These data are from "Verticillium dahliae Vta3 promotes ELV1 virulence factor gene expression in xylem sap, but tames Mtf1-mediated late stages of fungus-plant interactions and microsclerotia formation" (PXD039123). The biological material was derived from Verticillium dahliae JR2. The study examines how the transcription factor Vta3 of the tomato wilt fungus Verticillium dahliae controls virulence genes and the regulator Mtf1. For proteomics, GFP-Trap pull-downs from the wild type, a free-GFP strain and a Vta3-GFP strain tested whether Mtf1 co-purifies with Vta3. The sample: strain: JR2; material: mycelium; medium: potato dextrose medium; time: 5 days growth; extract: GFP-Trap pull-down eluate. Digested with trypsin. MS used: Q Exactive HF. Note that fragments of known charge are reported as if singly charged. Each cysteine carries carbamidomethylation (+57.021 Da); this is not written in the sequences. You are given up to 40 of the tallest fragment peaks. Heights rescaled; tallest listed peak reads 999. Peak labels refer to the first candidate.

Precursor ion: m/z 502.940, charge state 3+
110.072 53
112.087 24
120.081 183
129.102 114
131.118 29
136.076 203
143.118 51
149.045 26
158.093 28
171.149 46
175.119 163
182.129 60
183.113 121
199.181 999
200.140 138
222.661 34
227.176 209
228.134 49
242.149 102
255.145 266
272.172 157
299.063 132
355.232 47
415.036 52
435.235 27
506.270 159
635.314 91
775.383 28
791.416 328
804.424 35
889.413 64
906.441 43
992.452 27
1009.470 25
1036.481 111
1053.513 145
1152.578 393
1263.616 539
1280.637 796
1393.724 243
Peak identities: 175.119 y1+ +R, 272.172 y2+ +P, 435.235 y3+ +Y, 506.270 y4+ +A, 635.314 y5+ +E, 791.416 y6+ +R, 906.441 y7+ +D, 1053.513 y8+ +F, 1152.578 y9+ +V, 1280.637 y10+ +Q, 1393.724 y11+ +L, 227.176 b2+ +LL, 355.232 b3+ +Q, 158.093 y1-NH3+, 255.145 y2-NH3+, 889.413 y7-NH3+, 1036.481 y8-NH3+, 1263.616 y10-NH3+, 199.181 a2+, 200.140 internal QV-CO, 228.134 internal QV, 242.149 internal LQ, 112.087 immonium R-NH3, 120.081 immonium F, 136.076 immonium Y
Proposed peptide: LLQVFDREAYPR (confidence 99%)
Modifications: none
Molecular formula: C69H107N19O19
Calculated mass: 1505.7991 Da
Backbone bonds with an ion: 11 of 11
Species: Verticillium dahliae
Neutral mass: 1505.798 Da